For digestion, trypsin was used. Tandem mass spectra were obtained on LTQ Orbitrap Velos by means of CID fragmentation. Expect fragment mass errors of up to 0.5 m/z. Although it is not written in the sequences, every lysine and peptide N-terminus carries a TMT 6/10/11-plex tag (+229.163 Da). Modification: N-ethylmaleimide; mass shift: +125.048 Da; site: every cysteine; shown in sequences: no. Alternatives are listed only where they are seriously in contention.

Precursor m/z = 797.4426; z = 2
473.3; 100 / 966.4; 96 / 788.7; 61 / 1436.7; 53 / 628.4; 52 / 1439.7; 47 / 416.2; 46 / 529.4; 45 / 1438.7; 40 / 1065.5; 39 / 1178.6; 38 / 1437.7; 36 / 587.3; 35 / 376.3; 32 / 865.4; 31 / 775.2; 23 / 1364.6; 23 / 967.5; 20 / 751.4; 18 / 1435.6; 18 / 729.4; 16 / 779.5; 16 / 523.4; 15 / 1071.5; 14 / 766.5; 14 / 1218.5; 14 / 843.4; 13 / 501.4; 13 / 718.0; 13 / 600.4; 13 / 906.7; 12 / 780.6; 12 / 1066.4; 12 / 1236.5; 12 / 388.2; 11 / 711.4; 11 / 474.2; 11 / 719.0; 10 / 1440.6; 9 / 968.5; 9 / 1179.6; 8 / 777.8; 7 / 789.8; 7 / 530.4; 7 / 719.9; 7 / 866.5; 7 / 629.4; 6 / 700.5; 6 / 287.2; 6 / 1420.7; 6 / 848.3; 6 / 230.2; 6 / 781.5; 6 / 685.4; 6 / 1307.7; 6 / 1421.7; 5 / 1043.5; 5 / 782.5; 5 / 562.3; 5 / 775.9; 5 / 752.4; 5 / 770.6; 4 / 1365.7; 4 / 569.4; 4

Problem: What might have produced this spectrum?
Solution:
1. GELVTNCFK, near certain, 99%

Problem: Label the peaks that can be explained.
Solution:
y1 +K: 376.3
y2 +F: 523.4
y3 +C: 751.4
y4 +N: 865.4
y5 +T: 966.4
y6 +V: 1065.5
y7 +L: 1178.6
y8 +E: 1307.7
b1 +G: 287.2
b2 +E: 416.2
b3 +L: 529.4
b4 +V: 628.4
b5 +T: 729.4
b6 +N: 843.4
b7 +C: 1071.5
b8 +F: 1218.5
y4-NH3: 848.3
b5-H2O: 711.4
a2: 388.2
a3: 501.4
a4: 600.4
a7: 1043.5
precursor-H2O²⁺: 788.7
b3 iso1: 530.4
b4 iso1: 629.4
y3 iso1: 752.4
y4 iso1: 866.5
y5 iso1: 967.5
y6 iso1: 1066.4
y7 iso1: 1179.6

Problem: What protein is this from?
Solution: Cullin-1 (Cul1, Q9WTX6), residues 588 to 596.